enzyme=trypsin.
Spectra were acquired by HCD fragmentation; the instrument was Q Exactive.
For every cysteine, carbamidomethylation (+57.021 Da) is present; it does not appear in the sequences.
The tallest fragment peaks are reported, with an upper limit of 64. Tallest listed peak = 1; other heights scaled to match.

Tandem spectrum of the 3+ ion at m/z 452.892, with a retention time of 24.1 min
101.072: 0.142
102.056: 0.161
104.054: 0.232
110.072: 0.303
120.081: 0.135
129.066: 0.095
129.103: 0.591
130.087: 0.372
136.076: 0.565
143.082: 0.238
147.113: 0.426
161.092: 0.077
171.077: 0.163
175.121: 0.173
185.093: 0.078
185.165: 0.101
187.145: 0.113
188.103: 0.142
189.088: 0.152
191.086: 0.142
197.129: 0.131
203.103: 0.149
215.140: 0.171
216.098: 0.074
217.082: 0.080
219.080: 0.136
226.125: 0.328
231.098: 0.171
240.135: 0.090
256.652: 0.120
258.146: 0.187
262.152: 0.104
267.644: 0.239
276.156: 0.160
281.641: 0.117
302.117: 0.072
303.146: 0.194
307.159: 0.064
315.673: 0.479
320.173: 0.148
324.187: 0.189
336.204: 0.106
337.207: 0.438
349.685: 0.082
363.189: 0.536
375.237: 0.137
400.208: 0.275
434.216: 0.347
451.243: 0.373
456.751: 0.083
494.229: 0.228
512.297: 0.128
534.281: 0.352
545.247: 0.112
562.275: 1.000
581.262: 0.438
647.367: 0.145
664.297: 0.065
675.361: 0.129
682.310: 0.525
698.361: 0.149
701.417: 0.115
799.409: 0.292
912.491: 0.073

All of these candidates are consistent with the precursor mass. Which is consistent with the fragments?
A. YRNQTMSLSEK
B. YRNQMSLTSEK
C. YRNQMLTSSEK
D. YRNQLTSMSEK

D fits best. Matching the b and y ions to the spectrum gives 7 for A, 7 for B, 7 for C and 11 for D.

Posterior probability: 99%
Assignments: 147.113 y1; 276.156 y2; 363.189 y3; 494.229 y4; 581.262 y5; 682.310 y6; 320.173 b2; 434.216 b3; 562.275 b4; 281.641 b4^2; 675.361 b5; 129.103 y1-18; 130.087 y1-17; 258.146 y2-18; 664.297 y6-18; 303.146 b2-17; 545.247 b4-17; 534.281 a4; 647.367 a5; 161.092 int. TS-28; 171.077 int. TS-18; 187.145 int. LT-28; 189.088 int. TS; 191.086 int. SM-28; 197.129 int. LT-18; 215.140 int. LT; 217.082 int. SE; 219.080 int. SM; 101.072 imm. Q; 102.056 imm. E; 104.054 imm. M; 136.076 imm. Y
Probable second peptide in the scan: NTTEITGEHLSR (3+), giving 175.121 y1; 216.098 b2; 262.152 y2; 375.237 y3; 512.297 y4; 698.361 y6; 799.409 y7; 912.491 y8